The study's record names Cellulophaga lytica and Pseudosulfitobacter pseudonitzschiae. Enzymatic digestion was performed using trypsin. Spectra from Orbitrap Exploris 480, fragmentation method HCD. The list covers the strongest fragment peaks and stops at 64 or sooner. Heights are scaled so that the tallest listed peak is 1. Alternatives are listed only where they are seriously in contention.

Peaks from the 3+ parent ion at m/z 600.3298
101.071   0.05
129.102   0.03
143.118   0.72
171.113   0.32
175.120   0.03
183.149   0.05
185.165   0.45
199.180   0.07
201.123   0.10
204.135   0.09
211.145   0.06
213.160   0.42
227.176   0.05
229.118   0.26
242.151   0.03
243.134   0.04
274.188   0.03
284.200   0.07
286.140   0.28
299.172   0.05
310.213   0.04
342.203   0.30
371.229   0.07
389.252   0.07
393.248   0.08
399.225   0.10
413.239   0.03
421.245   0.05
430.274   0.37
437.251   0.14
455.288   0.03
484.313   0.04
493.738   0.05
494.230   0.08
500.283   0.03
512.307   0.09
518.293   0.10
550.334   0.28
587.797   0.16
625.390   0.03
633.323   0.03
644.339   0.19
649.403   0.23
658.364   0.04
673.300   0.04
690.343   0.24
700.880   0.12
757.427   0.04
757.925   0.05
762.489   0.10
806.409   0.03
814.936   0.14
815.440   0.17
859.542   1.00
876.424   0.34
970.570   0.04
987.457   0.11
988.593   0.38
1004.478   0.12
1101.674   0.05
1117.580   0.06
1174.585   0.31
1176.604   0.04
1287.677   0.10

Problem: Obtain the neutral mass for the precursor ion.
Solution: Subtract 1.00728 from the m/z and multiply the result by 3: 1797.968 Da.

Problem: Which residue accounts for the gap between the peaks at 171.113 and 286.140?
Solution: The interval measures 115.027 and matches aspartate (D), residue mass 115.027.

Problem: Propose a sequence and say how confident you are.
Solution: AVDLLLGLQWGDEGKGK (99%)

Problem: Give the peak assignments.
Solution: 143.118 is a2+; 876.424 is y8+; 171.113 is b2+; 1174.585 is y11+; 286.140 is b3+; 229.118 is internal-DL; 690.343 is y7+; 644.339 is y12++; 815.440 is y15++ iso1; 587.797 is y11++; 814.936 is y15++; 1004.478 is y9+; 700.880 is y13++; 987.457 is y9-NH3+; 399.225 is b4+; 518.293 is y5+; 201.123 is internal-DL-CO; 1287.677 is y12+; 512.307 is b5+; 204.135 is y2+; 494.230 is y9-NH3++; 284.200 is internal-LLG; 371.229 is a4+; 199.180 is internal-LL-CO; 389.252 is y4+; 757.925 is y14++ iso1; 227.176 is internal-LL; 493.738 is y9-H2O++; 299.172 is internal-GLQ; 101.071 is Imm-Q; 757.427 is y14++; 484.313 is a5+; 633.323 is y6+; 625.390 is b6+; 129.102 is y1-H2O+; 242.151 is internal-LQ; 500.283 is y5-H2O+; 455.288 is internal-DLLL
Further peaks fit a co-eluting peptide: VLEPLVLYVR, charge 2, m/z 600.87; its peaks: 175.120 is y1+; 213.160 is b2+; 274.188 is y2+; 342.203 is b3+; 437.251 is y3+; 550.334 is y4+; 649.403 is y5+; 762.489 is y6+; 859.542 is y7+; 1101.674 is y9+